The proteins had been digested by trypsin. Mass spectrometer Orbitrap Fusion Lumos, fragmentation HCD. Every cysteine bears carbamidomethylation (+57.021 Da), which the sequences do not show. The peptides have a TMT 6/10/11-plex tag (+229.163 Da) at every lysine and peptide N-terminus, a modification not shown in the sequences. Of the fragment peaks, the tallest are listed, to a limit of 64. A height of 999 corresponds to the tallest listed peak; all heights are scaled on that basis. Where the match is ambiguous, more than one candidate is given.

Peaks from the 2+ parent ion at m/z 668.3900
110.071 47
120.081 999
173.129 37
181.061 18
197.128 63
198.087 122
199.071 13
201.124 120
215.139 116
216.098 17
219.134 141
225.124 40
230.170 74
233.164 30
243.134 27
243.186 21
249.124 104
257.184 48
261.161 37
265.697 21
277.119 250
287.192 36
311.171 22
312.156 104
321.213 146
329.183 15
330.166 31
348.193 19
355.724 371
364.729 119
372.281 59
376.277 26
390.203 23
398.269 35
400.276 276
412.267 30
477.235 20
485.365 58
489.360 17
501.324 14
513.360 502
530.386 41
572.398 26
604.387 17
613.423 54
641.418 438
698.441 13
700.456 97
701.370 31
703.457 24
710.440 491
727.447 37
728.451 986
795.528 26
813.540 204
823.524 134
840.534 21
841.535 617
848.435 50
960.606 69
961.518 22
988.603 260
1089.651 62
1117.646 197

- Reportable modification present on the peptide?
  No, none to report.

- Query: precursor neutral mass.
  Evaluating 2 × (m/z − 1.00728) gives 1334.765 Da.

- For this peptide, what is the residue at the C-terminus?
  Serine [S].

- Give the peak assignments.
  120.081 (F immonium); 728.451 (b5); 841.535 (b6); 513.360 (b3); 710.440 (b5-H2O); 641.418 (b4); 400.276 (b2); 988.603 (b7); 277.119 (int(FE)); 813.540 (a6); 1117.646 (b8); 219.134 (y2); 823.524 (b6-H2O); 198.087 (int(QS-H2O)); 201.124 (y2-H2O); 215.139 (int(EL-CO)); 249.124 (int(FE-CO)); 700.456 (a5); 230.170 (tag ion); 960.606 (a7); 1089.651 (a8); 372.281 (a2); 485.365 (a3); 613.423 (a4); 225.124 (int(EL-H2O)); 261.161 (int(LF)); 287.192 (b1); 330.166 (y3-H2O); 233.164 (int(LF-CO)); 243.134 (int(EL)); 390.203 (int(LFE)); 311.171 (int(IQS-H2O)); 477.235 (y4-H2O); 348.193 (int(SLF)); 216.098 (int(QS)); 329.183 (int(IQS))

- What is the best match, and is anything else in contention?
  GLIQSLFELS
Probability: 99%

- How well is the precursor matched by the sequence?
  Compared with the calculated m/z (668.3897), the error amounts to +0.4 ppm.

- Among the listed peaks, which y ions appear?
  y2.

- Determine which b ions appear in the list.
  b1, b2, b3, b4, b5, b6, b7 and b8.